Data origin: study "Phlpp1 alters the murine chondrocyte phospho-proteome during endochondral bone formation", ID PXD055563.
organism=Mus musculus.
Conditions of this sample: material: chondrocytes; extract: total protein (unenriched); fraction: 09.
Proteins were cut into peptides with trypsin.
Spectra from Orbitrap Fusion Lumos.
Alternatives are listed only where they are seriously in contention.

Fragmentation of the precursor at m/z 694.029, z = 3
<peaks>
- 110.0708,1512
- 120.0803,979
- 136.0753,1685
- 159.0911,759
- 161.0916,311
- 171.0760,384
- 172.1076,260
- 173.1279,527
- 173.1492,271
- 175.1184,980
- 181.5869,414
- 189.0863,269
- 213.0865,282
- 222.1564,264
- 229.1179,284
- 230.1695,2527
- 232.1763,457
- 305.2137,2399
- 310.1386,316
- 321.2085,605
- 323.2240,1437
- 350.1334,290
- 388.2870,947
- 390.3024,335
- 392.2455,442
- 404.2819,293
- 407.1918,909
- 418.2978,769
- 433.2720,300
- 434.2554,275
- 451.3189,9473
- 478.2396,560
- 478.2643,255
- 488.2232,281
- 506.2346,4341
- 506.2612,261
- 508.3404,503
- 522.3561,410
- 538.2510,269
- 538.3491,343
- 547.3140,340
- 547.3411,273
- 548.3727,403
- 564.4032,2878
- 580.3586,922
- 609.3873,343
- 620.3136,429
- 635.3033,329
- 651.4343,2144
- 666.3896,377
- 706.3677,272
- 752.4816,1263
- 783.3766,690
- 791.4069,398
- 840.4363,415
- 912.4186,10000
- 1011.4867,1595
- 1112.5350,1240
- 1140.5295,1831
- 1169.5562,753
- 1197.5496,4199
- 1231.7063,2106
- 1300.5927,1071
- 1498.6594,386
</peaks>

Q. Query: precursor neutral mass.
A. From (m/z − 1.00728) × 3 we get 2079.065 Da.

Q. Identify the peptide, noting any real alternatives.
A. {"[Acetyl]-SYGRPPPDVEGMTSLK[TMTpro]": 0.99}

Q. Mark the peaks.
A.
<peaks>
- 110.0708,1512 unknown
- 120.0803,979 unknown
- 136.0753,1685 immonium Y
- 159.0911,759 unknown
- 161.0916,311 int TS-CO
- 171.0760,384 int TS-H2O
- 172.1076,260 unknown
- 173.1279,527 unknown
- 173.1492,271 unknown
- 175.1184,980 unknown
- 181.5869,414 unknown
- 189.0863,269 int TS
- 213.0865,282 int PD
- 222.1564,264 unknown
- 229.1179,284 int VE
- 230.1695,2527 unknown
- 232.1763,457 unknown
- 305.2137,2399 tag ion
- 310.1386,316 int PPD
- 321.2085,605 unknown
- 323.2240,1437 unknown
- 350.1334,290 b3
- 388.2870,947 unknown
- 390.3024,335 unknown
- 392.2455,442 unknown
- 404.2819,293 unknown
- 407.1918,909 int PPPD
- 418.2978,769 unknown
- 433.2720,300 unknown
- 434.2554,275 unknown
- 451.3189,9473 y1
- 478.2396,560 a4
- 478.2643,255 unknown
- 488.2232,281 b4-H2O
- 506.2346,4341 b4
- 506.2612,261 int PPPDV
- 508.3404,503 unknown
- 522.3561,410 unknown
- 538.2510,269 int PPDVE
- 538.3491,343 unknown
- 547.3140,340 unknown
- 547.3411,273 unknown
- 548.3727,403 unknown
- 564.4032,2878 y2
- 580.3586,922 unknown
- 609.3873,343 unknown
- 620.3136,429 unknown
- 635.3033,329 int PPPDVE
- 651.4343,2144 y3
- 666.3896,377 unknown
- 706.3677,272 unknown
- 752.4816,1263 y4
- 783.3766,690 unknown
- 791.4069,398 unknown
- 840.4363,415 unknown
- 912.4186,10000 b8
- 1011.4867,1595 b9
- 1112.5350,1240 a10
- 1140.5295,1831 b10
- 1169.5562,753 a11
- 1197.5496,4199 b11
- 1231.7063,2106 unknown
- 1300.5927,1071 unknown
- 1498.6594,386 b14-H2O
</peaks>